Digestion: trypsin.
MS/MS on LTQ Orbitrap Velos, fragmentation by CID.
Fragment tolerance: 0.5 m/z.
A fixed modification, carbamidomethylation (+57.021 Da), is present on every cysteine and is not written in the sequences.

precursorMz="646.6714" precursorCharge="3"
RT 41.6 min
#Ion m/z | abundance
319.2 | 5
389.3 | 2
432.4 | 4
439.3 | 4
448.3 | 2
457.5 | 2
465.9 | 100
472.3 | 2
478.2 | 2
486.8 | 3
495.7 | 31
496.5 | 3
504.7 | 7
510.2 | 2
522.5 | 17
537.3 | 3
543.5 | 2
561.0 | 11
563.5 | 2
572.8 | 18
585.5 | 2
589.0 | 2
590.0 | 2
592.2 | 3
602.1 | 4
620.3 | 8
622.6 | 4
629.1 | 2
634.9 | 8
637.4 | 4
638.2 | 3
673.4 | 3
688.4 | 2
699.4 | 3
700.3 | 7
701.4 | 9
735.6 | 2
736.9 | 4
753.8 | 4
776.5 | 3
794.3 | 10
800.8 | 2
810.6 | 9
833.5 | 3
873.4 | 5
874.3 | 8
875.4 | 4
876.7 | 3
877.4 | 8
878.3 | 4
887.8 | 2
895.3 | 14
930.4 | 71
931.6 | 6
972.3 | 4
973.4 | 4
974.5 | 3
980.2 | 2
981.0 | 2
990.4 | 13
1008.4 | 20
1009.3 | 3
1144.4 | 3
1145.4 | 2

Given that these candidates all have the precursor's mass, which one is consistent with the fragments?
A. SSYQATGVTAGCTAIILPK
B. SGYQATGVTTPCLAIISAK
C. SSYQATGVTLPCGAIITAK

Answer: C, SSYQATGVTLPCGAIITAK.

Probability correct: 99%
Peak annotations:
y9(2+)	465.9
y9	930.4
b10-H2O(2+)	495.7
b10	1008.4
y11(2+)	572.8
y10(2+)	522.5
b9	895.3
b10-H2O	990.4
b8	794.3
b16(2+)	810.6
y14(2+)	701.4
b9-H2O	877.4
b10(2+)	504.7
y9 iso1	931.6
y3	319.2
b15(2+)	753.8
y15(2+)	736.9
b10 iso1	1009.3
b5	537.3
y8	833.5
y7	673.4